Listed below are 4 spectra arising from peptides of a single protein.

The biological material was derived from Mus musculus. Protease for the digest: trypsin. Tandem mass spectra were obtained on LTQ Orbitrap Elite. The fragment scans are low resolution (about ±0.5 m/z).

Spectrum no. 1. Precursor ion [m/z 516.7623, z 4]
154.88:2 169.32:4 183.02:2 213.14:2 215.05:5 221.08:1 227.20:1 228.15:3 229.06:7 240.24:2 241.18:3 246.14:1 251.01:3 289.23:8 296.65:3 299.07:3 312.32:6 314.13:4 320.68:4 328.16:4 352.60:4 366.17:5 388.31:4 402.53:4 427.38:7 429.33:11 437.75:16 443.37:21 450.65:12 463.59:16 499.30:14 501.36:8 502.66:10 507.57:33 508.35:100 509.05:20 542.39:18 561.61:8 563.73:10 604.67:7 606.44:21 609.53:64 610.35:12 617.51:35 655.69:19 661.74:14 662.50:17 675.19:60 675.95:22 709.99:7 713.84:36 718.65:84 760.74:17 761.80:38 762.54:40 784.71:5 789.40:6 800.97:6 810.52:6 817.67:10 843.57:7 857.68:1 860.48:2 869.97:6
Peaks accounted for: 860.48 y7, 499.30 y8^2, 606.44 y10^2, 437.75 y11^3, 713.84 y12^2, 761.80 y13^2, 508.35 y13^3, 617.51 y16^3, 215.05 b2, 328.16 b3, 443.37 b4, 542.39 b5, 388.31 y3-NH3, 655.69 y11^2 or y17^3
Potential peptides:
- VDIDVPDVDVHGPDWHLK(+8.01) [99%]

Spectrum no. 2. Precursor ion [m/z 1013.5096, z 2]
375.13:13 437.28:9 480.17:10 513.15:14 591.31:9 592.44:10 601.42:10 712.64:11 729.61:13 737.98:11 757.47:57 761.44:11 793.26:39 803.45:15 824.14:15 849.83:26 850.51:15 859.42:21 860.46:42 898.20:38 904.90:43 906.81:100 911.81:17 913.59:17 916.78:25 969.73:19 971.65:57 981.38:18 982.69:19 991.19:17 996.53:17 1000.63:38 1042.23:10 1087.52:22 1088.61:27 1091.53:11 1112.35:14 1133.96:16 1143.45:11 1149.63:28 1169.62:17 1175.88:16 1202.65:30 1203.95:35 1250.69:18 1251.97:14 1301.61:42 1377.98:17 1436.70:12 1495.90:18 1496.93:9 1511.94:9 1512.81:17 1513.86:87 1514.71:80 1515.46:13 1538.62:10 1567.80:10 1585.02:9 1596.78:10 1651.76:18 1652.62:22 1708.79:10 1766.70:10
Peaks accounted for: 591.31 y4, 803.45 y6, 860.46 y7, 1087.52 y9, 1202.65 y10, 1301.61 y11, 1513.86 y13, 757.47 y13^2, 1585.02 y14, 793.26 y14^2, 849.83 y15^2, 906.81 y16^2, 513.15 b5, 1567.80 y14-NH3, 592.44 b6-H2O, 1149.63 b11-NH3, 1514.71 y13 iso1
Potential peptides:
- VDINAPDVDVQGPDWHLK(+8.01) [99%]

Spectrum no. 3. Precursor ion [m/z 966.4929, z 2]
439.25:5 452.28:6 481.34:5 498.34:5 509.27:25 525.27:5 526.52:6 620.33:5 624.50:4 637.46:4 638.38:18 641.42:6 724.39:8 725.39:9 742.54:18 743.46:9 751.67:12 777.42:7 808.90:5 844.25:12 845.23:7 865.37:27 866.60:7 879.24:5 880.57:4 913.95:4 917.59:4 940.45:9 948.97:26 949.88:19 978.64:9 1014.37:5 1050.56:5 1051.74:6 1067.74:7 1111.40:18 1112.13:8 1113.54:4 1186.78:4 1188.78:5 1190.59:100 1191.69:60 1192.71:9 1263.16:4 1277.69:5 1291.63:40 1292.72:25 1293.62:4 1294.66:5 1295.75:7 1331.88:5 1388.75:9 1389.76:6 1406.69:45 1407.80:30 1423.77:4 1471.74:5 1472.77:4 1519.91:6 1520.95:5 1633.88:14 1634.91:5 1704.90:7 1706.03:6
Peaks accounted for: 452.28 y4, 638.38 y6, 865.37 y8, 978.64 y9, 1190.59 y11, 1291.63 y12, 1406.69 y13, 1519.91 y14, 1633.88 y15, 1704.90 y16, 526.52 b5, 641.42 b6, 742.54 b7, 1067.74 b10, 1294.66 b12, 1423.77 b13, 620.33 y6-H2O, 1388.75 y13-H2O, 844.25 y16-H2O^2, 624.50 b6-NH3, 724.39 b7-H2O, 725.39 b7-NH3, 1050.56 b10-NH3, 1277.69 b12-NH3, 498.34 a5, 509.27 y5 or b5-NH3, 751.67 y7 or y14-H2O^2, 743.46 b7 iso1, 1191.69 y11 iso1, 1292.72 y12 iso1, 1407.80 y13 iso1, 1520.95 y14 iso1, 1634.91 y15 iso1, 1706.03 y16 iso1
Potential peptides:
- VQANLDTPDINIEGPEAK(+8.01) [99%]

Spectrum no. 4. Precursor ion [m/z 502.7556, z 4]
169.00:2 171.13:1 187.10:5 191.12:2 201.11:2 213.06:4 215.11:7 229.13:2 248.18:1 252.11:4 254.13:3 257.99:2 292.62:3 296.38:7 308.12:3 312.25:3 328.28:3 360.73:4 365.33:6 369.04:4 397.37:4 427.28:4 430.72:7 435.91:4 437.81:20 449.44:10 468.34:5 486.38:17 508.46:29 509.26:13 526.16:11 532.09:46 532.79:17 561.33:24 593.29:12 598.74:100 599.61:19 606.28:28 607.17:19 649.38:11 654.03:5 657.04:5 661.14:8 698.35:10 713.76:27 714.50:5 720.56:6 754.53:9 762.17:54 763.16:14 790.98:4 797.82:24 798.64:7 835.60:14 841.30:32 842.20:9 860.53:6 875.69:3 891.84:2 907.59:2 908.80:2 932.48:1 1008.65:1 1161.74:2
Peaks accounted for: 296.38 y4^2, 860.53 y7, 606.28 y10^2, 437.81 y11^3, 713.76 y12^2, 762.17 y13^2, 508.46 y13^3, 797.82 y14^2, 532.09 y14^3, 841.30 y15^2, 561.33 y15^3, 598.74 y16^3, 215.11 b2, 328.28 b3, 486.38 b5, 698.35 b7, 397.37 b4-H2O, 468.34 b5-H2O, 187.10 a2
Potential peptides:
- VDISAPDVDVHGPDWHLK(+8.01) [99%]

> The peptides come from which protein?
AHNAK nucleoprotein (Ahnak, E9Q616).